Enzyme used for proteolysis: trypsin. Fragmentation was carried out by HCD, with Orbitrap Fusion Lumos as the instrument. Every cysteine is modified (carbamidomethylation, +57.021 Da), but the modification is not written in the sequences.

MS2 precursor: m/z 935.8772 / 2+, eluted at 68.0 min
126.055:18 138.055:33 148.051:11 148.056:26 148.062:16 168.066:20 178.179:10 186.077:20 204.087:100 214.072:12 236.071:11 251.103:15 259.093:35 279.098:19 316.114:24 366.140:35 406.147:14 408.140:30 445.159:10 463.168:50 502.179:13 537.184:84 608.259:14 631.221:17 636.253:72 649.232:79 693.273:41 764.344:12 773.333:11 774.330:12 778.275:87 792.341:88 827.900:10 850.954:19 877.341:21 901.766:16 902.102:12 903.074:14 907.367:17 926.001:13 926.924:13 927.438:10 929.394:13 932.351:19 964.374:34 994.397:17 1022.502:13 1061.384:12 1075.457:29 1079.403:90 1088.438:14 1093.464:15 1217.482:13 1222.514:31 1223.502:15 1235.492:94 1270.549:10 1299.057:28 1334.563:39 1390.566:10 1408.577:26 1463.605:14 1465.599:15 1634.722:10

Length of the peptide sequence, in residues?
Residues: 17.

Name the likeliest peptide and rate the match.
DYEEVGVDSVEGEGEEE, probability 99%

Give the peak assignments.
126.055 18 ?
138.055 33 ?
148.051 11 ?
148.056 26 ?
148.062 16 y1+
168.066 20 ?
178.179 10 ?
186.077 20 ?
204.087 100 ?
214.072 12 ?
236.071 11 ?
251.103 15 a2+
259.093 35 y2-H2O+
279.098 19 b2+
316.114 24 internal EGE
366.140 35 ?
406.147 14 y3+
408.140 30 b3+
445.159 10 y4-H2O+
463.168 50 y4+
502.179 13 ?
537.184 84 b4+
608.259 14 a5+
631.221 17 y6-H2O+
636.253 72 b5+
649.232 79 y6+
693.273 41 b6+
764.344 12 a7+
773.333 11 ?
774.330 12 b7-H2O+
778.275 87 y7+
792.341 88 b7+
827.900 10 ?
850.954 19 ?
877.341 21 y8+
901.766 16 ?
902.102 12 ?
903.074 14 ?
907.367 17 b8+
926.001 13 ?
926.924 13 ?
927.438 10 ?
929.394 13 ?
932.351 19 ?
964.374 34 y9+
994.397 17 b9+
1022.502 13 ?
1061.384 12 y10-H2O+
1075.457 29 b10-H2O+
1079.403 90 y10+
1088.438 14 ?
1093.464 15 b10+
1217.482 13 y12-H2O+
1222.514 31 b11+
1223.502 15 ?
1235.492 94 y12+
1270.549 10 ?
1299.057 28 ?
1334.563 39 y13+
1390.566 10 b13-H2O+
1408.577 26 b13+
1463.605 14 y14+
1465.599 15 b14+
1634.722 10 ?

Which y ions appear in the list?
y1, y3, y4, y6, y7, y8, y9, y10, y12, y13 and y14.